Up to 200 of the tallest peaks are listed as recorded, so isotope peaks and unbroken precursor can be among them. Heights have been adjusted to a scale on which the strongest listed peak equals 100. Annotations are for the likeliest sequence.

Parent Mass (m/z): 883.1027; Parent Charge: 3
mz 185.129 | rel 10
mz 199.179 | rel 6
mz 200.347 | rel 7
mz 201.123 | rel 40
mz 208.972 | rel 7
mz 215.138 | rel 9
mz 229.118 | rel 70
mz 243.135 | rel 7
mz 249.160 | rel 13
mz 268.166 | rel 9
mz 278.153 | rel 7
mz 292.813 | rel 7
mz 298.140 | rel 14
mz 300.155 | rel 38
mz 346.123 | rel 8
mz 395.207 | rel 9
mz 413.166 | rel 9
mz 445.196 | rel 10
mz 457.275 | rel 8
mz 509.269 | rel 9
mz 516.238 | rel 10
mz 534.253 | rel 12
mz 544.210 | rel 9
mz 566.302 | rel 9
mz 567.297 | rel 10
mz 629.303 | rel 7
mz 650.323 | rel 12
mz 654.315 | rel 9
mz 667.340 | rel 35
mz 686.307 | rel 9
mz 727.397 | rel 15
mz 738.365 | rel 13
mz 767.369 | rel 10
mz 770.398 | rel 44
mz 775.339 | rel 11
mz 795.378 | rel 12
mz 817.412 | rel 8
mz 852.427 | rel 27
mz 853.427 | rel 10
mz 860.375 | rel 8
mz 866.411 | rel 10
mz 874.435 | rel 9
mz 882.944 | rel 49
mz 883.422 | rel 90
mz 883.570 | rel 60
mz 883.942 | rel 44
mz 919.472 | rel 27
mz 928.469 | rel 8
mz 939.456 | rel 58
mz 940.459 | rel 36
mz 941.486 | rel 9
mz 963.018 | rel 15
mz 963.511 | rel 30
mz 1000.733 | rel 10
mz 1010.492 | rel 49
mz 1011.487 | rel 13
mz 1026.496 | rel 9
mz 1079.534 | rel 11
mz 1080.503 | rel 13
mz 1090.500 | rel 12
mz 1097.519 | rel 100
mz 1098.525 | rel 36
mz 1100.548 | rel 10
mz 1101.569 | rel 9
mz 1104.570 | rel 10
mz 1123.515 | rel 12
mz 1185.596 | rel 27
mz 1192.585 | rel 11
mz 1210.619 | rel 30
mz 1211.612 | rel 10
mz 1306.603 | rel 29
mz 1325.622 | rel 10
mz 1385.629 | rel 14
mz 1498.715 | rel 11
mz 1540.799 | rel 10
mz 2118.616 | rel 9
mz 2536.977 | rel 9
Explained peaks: y4 509.269; y5 +G 566.302; y6 +T 667.340; y7 +A 738.365; y8 +N 852.427; y9 +S 939.456; y10 +A 1010.492; y11 +S 1097.519; y12 +L 1210.619; b2 +VE 229.118; b3 +A 300.155; b5 +FS 534.253; b9 874.435; b11 +SE 1090.500; y6-NH3 650.323; y11-NH3 1080.503; y12-H2O 1192.585; y15-H2O++ 770.398; b5-H2O 516.238; b13-H2O 1306.603; a2 201.123; y8 M+1 853.427; y9 M+1 940.459; y10 M+1 1011.487; y11 M+1 1098.525; y12 M+1 1211.612
Ranked matches:
- VEAFSPATASEFSLLSASNATGNFTK [high, 99%]
Mods: none
Monoisotopic mass: 2646.2813 Da
Error: +1.9 ppm
Intensity explained: 50%
Cleavages seen: 14 of 25
Protein: Secretion protein HlyD family protein (Pden_2675, A1B5G8)
Taxon: Paracoccus denitrificans
Observed mass: 2646.286 Da
Residues the ladder does not order: V1-E2, F4-S5, P6-A9, S10-E11, F12-L14, N23-K26

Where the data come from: Sample origin: Paracoccus denitrificans SD1. The study asks which enzymes let Paracoccus denitrificans grow on the PET monomer ethylene glycol. Label-free whole-cell proteomics compared cells grown on ethylene glycol with cells grown on glyoxylate, and also profiled laboratory-evolved strains grown on ethylene glycol. Sample conditions: material: cells. Enzyme: trypsin. Mass spectrometer Orbitrap Exploris 480, fragmentation HCD.